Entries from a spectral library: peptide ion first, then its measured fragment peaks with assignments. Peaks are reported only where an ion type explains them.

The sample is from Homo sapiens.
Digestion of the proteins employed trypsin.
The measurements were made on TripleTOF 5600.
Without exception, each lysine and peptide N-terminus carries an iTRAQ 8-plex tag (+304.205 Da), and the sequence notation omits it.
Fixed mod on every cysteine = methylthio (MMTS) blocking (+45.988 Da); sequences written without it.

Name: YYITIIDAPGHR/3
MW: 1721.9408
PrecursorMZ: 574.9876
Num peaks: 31
110.0737 15 imm H
136.0773 35 imm Y
175.1207 29 y1
195.0880 6 int. GH
229.1194 8 int. ID
233.6318 5 y4(2+)
292.1419 7 int. PGH
305.2118 10 whole tag
312.1817 4 y2
342.2002 3 int. IID
352.1759 4 y3-NH3
369.2016 8 y3
383.1996 2 y7(2+)
440.2791 24 a1
449.2271 10 y4-NH3
466.2537 42 y4
468.2735 100 b1
520.2729 8 y5-NH3
537.2871 88 y5
603.3481 16 a2
631.3345 97 b2
635.2869 3 y6-NH3
652.3142 49 y6
744.4202 20 b3
748.3594 2 y7-NH3
765.4039 38 y7
827.4617 40 b4-H2O
845.4697 17 b4
878.4849 8 y8
958.5400 4 b5
979.5468 10 y9
Confidence in the match: confident

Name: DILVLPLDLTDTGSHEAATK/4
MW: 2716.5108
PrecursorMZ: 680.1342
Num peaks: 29
110.0725 10 imm H
183.1489 35 int. LP-CO
211.1448 11 int. LP
217.0826 4 int. TD
305.2111 13 whole tag
326.1719 29 int. PLD
420.2380 83 b1
439.2506 7 int. LPLD
445.1920 4 int. DLTD
451.3142 27 y1
505.3248 8 a2
533.3203 50 b2
552.3576 15 y2
552.8020 3 y8(2+)
618.4070 11 a3
623.4122 7 y3
646.4062 100 b3
694.4318 8 y4
711.3638 6 y11(2+)
745.4706 98 b4
805.4874 4 y5-H2O
858.5617 20 b5
960.5364 3 y6
1104.6112 3 y8
1205.6658 4 y9
1320.6586 1 y10
1534.8199 4 y12
1842.9413 2 y15-NH3
1859.9467 9 y15
Confidence in the match: confident

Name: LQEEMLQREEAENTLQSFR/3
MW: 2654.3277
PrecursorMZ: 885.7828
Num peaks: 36
102.0537 3 imm E
104.0553 5 imm M
112.0883 6 imm R-NH3
158.0925 9 y1-NH3
175.1193 26 y1
305.1624 7 y2-NH3
305.2126 10 whole tag
322.1841 5 y2
390.3026 7 a1
392.1944 5 y3-NH3
409.2184 8 y3
418.2934 41 b1
520.2500 4 y4-NH3
537.2708 4 y4
546.3540 12 b2
650.3630 6 y5
675.3917 7 b3
751.4164 3 y6
804.4425 15 b4
848.4323 3 y7-NH3
865.4664 9 y7
926.4694 6 y15(2+)
935.4691 9 b5
952.9707 4 b13(2+)
990.9615 3 y16(2+)
994.4825 4 y8
1048.5579 3 b6
1065.5306 12 y9
1110.5359 6 y18-H2O(2+)
1119.5454 5 y18(2+)
1194.5642 4 y10
1305.5822 2 y11-H2O
1323.6208 6 y11
2109.9604 5 y17
2221.0435 4 y18-NH3
2655.3430 100 parent
Confidence in the match: confident

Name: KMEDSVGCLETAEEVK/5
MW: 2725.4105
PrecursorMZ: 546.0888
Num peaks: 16
104.0539 4 imm M
451.3144 100 y1
499.2979 6 b3(2+)
550.3851 20 y2
591.3224 13 b5-H2O(2+)
600.3342 15 b5(2+)
661.4131 4 y3-H2O
679.4424 6 y3
737.5115 24 b1
808.4708 5 y4
868.5478 7 b2
1112.6143 17 b4
1182.6432 3 b5-NH3
1298.7107 3 b6
1355.7515 14 b7
1504.7389 12 b8
Confidence in the match: confident